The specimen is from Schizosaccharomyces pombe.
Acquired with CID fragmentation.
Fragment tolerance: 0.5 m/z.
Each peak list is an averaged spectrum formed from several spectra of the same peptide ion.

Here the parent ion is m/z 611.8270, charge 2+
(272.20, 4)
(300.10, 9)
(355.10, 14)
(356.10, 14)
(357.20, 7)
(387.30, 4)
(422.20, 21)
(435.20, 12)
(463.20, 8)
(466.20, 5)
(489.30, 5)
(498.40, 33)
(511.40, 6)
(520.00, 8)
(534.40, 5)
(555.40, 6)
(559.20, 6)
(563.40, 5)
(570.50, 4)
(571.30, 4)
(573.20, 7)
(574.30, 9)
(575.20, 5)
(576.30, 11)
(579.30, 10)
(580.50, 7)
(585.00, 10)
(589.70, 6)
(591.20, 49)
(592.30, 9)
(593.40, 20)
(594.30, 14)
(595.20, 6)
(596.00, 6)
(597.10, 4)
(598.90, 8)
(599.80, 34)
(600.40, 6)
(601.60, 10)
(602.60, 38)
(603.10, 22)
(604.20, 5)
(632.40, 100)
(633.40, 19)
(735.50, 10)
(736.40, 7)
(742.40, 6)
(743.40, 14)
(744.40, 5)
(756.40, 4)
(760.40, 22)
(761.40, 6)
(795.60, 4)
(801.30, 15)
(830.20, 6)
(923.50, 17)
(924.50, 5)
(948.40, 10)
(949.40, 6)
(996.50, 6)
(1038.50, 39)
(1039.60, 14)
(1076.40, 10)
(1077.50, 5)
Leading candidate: LADYQPIFQK [near certain]
Modified residues: none | Calculated monoisotopic mass: 1221.6394 Da | Share of listed intensity explained: 59% | Bonds covered: 8 of 9 | Order not fixed by the main ion series: P6-I7
Explained peaks:
(272.20, 4) "a3"
(300.10, 9) "b3"
(355.10, 14) "?"
(356.10, 14) "?"
(357.20, 7) "?"
(387.30, 4) "?"
(422.20, 21) "y3"
(435.20, 12) "a4"
(463.20, 8) "b4"
(466.20, 5) "?"
(489.30, 5) "?"
(498.40, 33) "?"
(511.40, 6) "?"
(520.00, 8) "y8^2"
(534.40, 5) "?"
(555.40, 6) "y9^2"
(559.20, 6) "?"
(563.40, 5) "?"
(570.50, 4) "?"
(571.30, 4) "?"
(573.20, 7) "b5-H2O"
(574.30, 9) "b5-NH3"
(575.20, 5) "?"
(576.30, 11) "?"
(579.30, 10) "?"
(580.50, 7) "?"
(585.00, 10) "?"
(589.70, 6) "?"
(591.20, 49) "b5"
(592.30, 9) "b5+i"
(593.40, 20) "?"
(594.30, 14) "?"
(595.20, 6) "?"
(596.00, 6) "?"
(597.10, 4) "?"
(598.90, 8) "?"
(599.80, 34) "?"
(600.40, 6) "?"
(601.60, 10) "?"
(602.60, 38) "parent-H2O^2"
(603.10, 22) "?"
(604.20, 5) "?"
(632.40, 100) "y5"
(633.40, 19) "y5+i"
(735.50, 10) "?"
(736.40, 7) "?"
(742.40, 6) "y6-H2O"
(743.40, 14) "y6-NH3"
(744.40, 5) "y6-NH3+i"
(756.40, 4) "?"
(760.40, 22) "y6"
(761.40, 6) "y6+i"
(795.60, 4) "?"
(801.30, 15) "b7"
(830.20, 6) "?"
(923.50, 17) "y7"
(924.50, 5) "y7+i"
(948.40, 10) "b8"
(949.40, 6) "b8+i"
(996.50, 6) "?"
(1038.50, 39) "y8"
(1039.60, 14) "y8+i"
(1076.40, 10) "b9"
(1077.50, 5) "b9+i"